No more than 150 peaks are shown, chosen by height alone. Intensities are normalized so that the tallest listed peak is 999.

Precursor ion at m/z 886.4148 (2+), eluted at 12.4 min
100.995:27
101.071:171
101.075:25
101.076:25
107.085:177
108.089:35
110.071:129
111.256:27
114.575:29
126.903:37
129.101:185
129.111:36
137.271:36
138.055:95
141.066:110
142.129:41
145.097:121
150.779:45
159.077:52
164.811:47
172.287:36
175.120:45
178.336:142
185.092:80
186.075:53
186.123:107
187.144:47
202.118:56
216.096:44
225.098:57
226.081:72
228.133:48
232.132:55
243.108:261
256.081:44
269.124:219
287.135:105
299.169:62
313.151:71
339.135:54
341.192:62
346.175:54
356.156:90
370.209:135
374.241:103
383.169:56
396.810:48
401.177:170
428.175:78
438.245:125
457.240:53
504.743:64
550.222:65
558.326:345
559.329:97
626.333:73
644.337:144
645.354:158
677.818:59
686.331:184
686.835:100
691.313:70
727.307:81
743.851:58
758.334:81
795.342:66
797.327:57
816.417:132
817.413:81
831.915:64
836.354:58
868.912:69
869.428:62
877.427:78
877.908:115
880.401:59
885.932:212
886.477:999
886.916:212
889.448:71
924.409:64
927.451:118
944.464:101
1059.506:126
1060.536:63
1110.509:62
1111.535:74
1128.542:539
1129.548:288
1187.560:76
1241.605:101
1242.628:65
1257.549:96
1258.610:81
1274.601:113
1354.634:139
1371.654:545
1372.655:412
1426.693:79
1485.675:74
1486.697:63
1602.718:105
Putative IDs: {"GTQNPSQDQGNSPSGKGI": "tentative, 50%", "GTQNPSQDQGNSPSGKGL": "tentative, 50%"}
These differ only by I and L, which have the same mass.
Ions assigned for the first candidate: 101.071: immonium Q, 141.066: b2-H2O, 159.077: b2, 269.124: b3-H2O, 287.135: b3, 313.151: internal PSQ, 356.156: internal GNSP, 370.209: internal PSGK, 374.241: y4, 383.169: b4-H2O, 401.177: b4, 428.175: internal PSQD, 558.326: y6, 559.329: y6 13C, 645.354: y7, 677.818: y14-NH3 2+, 686.331: y14 2+, 686.835: y14 2+ 13C, 816.417: y9, 817.413: y9 13C, 877.908: p-NH3 2+, 927.451: y10-NH3, 944.464: y10, 1059.506: y11, 1187.560: y12, 1257.549: y13-NH3, 1274.601: y13, 1354.634: y14-NH3, 1371.654: y14, 1372.655: y14 13C, 1485.675: y15

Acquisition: The sample was taken from Homo sapiens. Protease for the digest: trypsin. For these measurements the instrument was Orbitrap Fusion Lumos.